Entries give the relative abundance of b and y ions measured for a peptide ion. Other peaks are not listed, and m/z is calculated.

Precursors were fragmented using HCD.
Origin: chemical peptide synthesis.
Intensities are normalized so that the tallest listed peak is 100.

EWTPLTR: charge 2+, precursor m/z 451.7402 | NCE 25
175.119 [5%] y1
243.655 [38%] y4²⁺
276.167 [8%] y2
294.179 [17%] y5²⁺
316.129 [6%] b2
389.251 [7%] y3
417.177 [3%] b3
486.303 [100%] y4
587.351 [38%] y5
773.430 [1%] y6

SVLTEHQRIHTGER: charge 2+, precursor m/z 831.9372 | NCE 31
175.119 [95%] y1
187.108 [18%] b2
300.192 [9%] b3
361.183 [13%] y3
462.231 [15%] y4
567.300 [100%] y9²⁺
599.290 [24%] y5
651.849 [10%] b11²⁺
667.341 [9%] b6
682.345 [11%] y11²⁺
712.374 [21%] y6
738.887 [5%] y12²⁺
744.881 [13%] b13²⁺
795.400 [12%] b7
951.501 [16%] b8
996.533 [8%] y8
1064.585 [14%] b9
1201.644 [20%] b10
1488.755 [48%] b13

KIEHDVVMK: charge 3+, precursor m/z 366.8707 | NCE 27
147.113 [100%] y1
254.648 [13%] b4²⁺
278.153 [66%] y2
312.161 [39%] b5²⁺
361.695 [29%] b6²⁺
364.692 [50%] y6²⁺
371.229 [14%] b3
377.222 [48%] y3
429.213 [24%] y7²⁺
476.290 [20%] y4
485.755 [46%] y8²⁺
591.317 [30%] y5
623.315 [16%] b5
722.383 [18%] b6
728.376 [19%] y6
821.452 [19%] b7

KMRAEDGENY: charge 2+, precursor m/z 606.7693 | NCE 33
182.081 [35%] y1
296.124 [17%] y2
366.179 [15%] b6²⁺
459.211 [43%] b8²⁺
516.232 [53%] b9²⁺
616.324 [17%] b5
731.350 [59%] b6
788.372 [20%] b7
917.415 [100%] b8
1031.458 [38%] b9
1084.436 [13%] y9

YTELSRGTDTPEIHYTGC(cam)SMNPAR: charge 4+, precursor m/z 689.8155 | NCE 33
175.119 [34%] y1
265.118 [43%] b2
343.209 [43%] y3
457.252 [34%] y4
588.292 [11%] y5
647.277 [59%] y11²⁺
675.324 [27%] y6
703.819 [21%] y12²⁺
788.367 [34%] y21³⁺
800.884 [21%] b14²⁺
816.867 [29%] y14²⁺
831.381 [100%] y22³⁺
865.064 [70%] y23³⁺
867.390 [30%] y15²⁺
892.376 [36%] y8
961.450 [16%] b17²⁺
993.424 [88%] y9
1156.487 [75%] y10
1293.546 [23%] y11

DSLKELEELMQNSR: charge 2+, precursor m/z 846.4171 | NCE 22
175.119 [13%] y1
203.066 [5%] b2
262.151 [21%] y2
316.150 [9%] b3
376.194 [25%] y3
444.245 [21%] b4
504.252 [49%] y4
573.288 [46%] b5
635.293 [62%] y5
686.372 [46%] b6
688.846 [64%] y11²⁺
745.388 [31%] y12²⁺
748.377 [50%] y6
788.904 [100%] y13²⁺
815.415 [51%] b7
877.420 [68%] y7
944.457 [24%] b8
1006.462 [61%] y8
1057.541 [31%] b9
1119.546 [53%] y9
1188.582 [22%] b10
1248.589 [74%] y10
1316.640 [13%] b11
1376.684 [9%] y11
1430.683 [8%] b12
1517.715 [7%] b13

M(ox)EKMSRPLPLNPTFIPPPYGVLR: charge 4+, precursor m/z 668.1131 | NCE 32
175.119 [4%] y1
352.708 [12%] y6²⁺
401.235 [49%] y7²⁺
438.562 [3%] b11³⁺
444.293 [3%] y4
449.761 [70%] y8²⁺
495.249 [7%] b8²⁺
600.317 [11%] b10²⁺
607.356 [5%] y5
657.339 [59%] b11²⁺
704.409 [33%] y6
756.389 [23%] b13²⁺
801.462 [38%] y7
829.923 [27%] b14²⁺
886.465 [12%] b15²⁺
898.515 [100%] y8
989.491 [4%] b8
1011.599 [3%] y9
1158.667 [4%] y10
1199.628 [3%] b10
1313.670 [7%] b11

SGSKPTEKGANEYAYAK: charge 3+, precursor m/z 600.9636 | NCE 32
145.061 [9%] b2
147.113 [25%] y1
218.150 [20%] y2
232.093 [4%] b3
360.188 [4%] b4
381.213 [8%] y3
436.727 [6%] b9²⁺
452.250 [7%] y4
472.246 [10%] b10²⁺
493.733 [3%] y9²⁺
557.780 [12%] y10²⁺
558.288 [9%] b6
593.789 [8%] b12²⁺
615.314 [15%] y5
672.825 [6%] y12²⁺
675.320 [4%] b13²⁺
687.331 [14%] b7
710.839 [15%] b14²⁺
721.352 [100%] y13²⁺
744.356 [14%] y6
785.399 [7%] y14²⁺
792.370 [7%] b15²⁺
815.426 [4%] b8
827.889 [8%] b16²⁺
828.915 [7%] y15²⁺
858.399 [11%] y7
929.436 [9%] y8
986.458 [24%] y9

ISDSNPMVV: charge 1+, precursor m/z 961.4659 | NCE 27
217.155 [9%] y2
445.248 [100%] y4
517.225 [25%] b5
614.278 [8%] b6
745.319 [27%] b7
844.387 [53%] b8

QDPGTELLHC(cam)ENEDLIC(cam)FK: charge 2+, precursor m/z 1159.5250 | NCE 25
294.181 [1%] y2
454.212 [7%] y3
567.296 [2%] y4
680.380 [3%] y5
741.341 [2%] b7
795.407 [1%] y6
854.425 [3%] b8
991.484 [1%] b9
1012.938 [1%] b17²⁺
1037.982 [100%] y17²⁺
1038.492 [27%] y8
1086.472 [2%] b18²⁺
1095.496 [1%] y18²⁺
1327.566 [5%] y10
1464.625 [5%] y11
1577.709 [1%] y12
1690.793 [1%] y13

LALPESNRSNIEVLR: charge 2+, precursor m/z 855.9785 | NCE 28
175.119 [98%] y1
185.128 [36%] b2
288.203 [11%] y2
298.213 [19%] b3
387.271 [81%] y3
516.314 [13%] y4
594.328 [100%] y10²⁺
662.846 [25%] b12²⁺
707.376 [71%] y12²⁺
712.381 [19%] b13²⁺
763.918 [19%] y13²⁺
768.923 [11%] b14²⁺
799.436 [10%] y14²⁺
830.473 [30%] y7
881.484 [16%] b8
1082.559 [10%] b10
1195.643 [10%] b11
1324.686 [79%] b12
1423.754 [25%] b13
1536.838 [76%] b14

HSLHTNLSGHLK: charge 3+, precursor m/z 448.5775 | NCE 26
147.113 [56%] y1
225.098 [25%] b2
238.124 [53%] b4²⁺
260.197 [33%] y2
271.158 [2%] y5²⁺
288.648 [47%] b5²⁺
327.700 [5%] y6²⁺
338.182 [21%] b3
345.670 [95%] b6²⁺
384.722 [3%] y7²⁺
397.256 [6%] y3
402.212 [32%] b7²⁺
435.246 [31%] y8²⁺
445.728 [8%] b8²⁺
454.277 [22%] y4
474.238 [9%] b9²⁺
475.241 [54%] b4
503.775 [17%] y9²⁺
541.309 [100%] y5
542.768 [85%] b10²⁺
560.317 [8%] y10²⁺
576.289 [6%] b5
599.310 [24%] b11²⁺
603.833 [36%] y11²⁺
654.393 [64%] y6
690.332 [7%] b6
768.436 [53%] y7
803.416 [3%] b7
869.484 [24%] y8
890.448 [3%] b8
947.469 [21%] b9
1006.543 [1%] y9
1084.528 [2%] b10

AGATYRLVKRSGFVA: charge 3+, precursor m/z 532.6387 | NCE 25
129.066 [23%] b2
189.123 [12%] y2
200.103 [10%] b3
301.151 [4%] b4
310.661 [2%] b6²⁺
367.203 [2%] b7²⁺
382.724 [1%] y7²⁺
416.737 [2%] b8²⁺
432.259 [1%] y8²⁺
558.835 [4%] b10²⁺
566.851 [2%] y10²⁺
620.315 [2%] b6
630.862 [5%] b12²⁺
636.346 [3%] y6
648.383 [15%] y11²⁺
698.907 [38%] y12²⁺
704.396 [86%] b13²⁺
733.399 [4%] b7
734.425 [43%] y13²⁺
753.931 [100%] b14²⁺
762.936 [73%] y14²⁺
764.441 [8%] y7
832.468 [2%] b8

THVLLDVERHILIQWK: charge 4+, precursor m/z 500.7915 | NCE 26
147.113 [9%] y1
239.114 [61%] b2
287.671 [1%] y4²⁺
333.192 [22%] y2
338.182 [28%] b3
340.192 [1%] b6²⁺
344.213 [5%] y5²⁺
365.226 [7%] y8³⁺
400.755 [8%] y6²⁺
400.888 [10%] b10³⁺
438.582 [13%] b11³⁺
441.263 [59%] y10³⁺
451.266 [28%] b4
461.251 [17%] y3
476.277 [19%] b12³⁺
479.605 [8%] y11³⁺
513.972 [2%] b13³⁺
517.300 [9%] y12³⁺
532.298 [12%] b9²⁺
547.335 [6%] y8²⁺
554.995 [21%] y13³⁺
556.658 [6%] b14³⁺
564.350 [9%] b5
574.335 [67%] y4
588.017 [73%] y14³⁺
600.828 [100%] b10²⁺
611.856 [27%] y9²⁺
633.704 [6%] y15³⁺
657.370 [28%] b11²⁺
661.391 [24%] y10²⁺
679.377 [31%] b6
687.419 [47%] y5
713.912 [13%] b12²⁺
718.904 [43%] y11²⁺
770.454 [8%] b13²⁺
775.446 [48%] y12²⁺
778.446 [2%] b7
800.503 [5%] y6
831.988 [11%] y13²⁺
834.483 [8%] b14²⁺
907.488 [2%] b8
1063.589 [6%] b9
1200.648 [2%] b10